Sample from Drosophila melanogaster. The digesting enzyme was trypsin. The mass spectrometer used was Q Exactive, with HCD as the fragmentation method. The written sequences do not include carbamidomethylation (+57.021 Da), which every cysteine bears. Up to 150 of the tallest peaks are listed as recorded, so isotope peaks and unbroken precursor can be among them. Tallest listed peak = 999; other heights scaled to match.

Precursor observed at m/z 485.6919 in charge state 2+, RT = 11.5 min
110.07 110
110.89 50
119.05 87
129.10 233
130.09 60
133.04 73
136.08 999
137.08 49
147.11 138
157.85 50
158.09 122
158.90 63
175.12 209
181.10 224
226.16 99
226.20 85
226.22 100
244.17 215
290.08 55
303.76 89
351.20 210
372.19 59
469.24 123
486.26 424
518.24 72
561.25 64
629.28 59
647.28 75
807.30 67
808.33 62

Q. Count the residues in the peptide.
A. It has 7 residues.

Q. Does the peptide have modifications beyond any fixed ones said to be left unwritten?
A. No modification to report.

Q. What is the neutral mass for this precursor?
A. The neutral mass is 969.369 Da, from (m/z − 1.00728) × 2.

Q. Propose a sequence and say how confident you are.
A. YCECNPK (99%)

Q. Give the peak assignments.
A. 129.10 -> y1-H2O; 130.09 -> y1-NH3; 133.04 -> immonium C(cam); 136.08 -> immonium Y; 137.08 -> immonium Y iso1; 147.11 -> y1; 226.16 -> y2-H2O; 244.17 -> y2; 290.08 -> CE internal; 518.24 -> y4; 629.28 -> y5-H2O; 647.28 -> y5; 807.30 -> y6

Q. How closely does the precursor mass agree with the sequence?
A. The error is +0.8 ppm relative to the theoretical m/z of 485.6915.

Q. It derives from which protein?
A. LD29171p (Sec71, Q9VJW1), residues 692 to 698.

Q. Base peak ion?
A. The peak at m/z 136.08 belongs to immonium Y, i.e. the immonium ion of tyrosine.

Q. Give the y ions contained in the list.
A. y1, y2, y4, y5 and y6.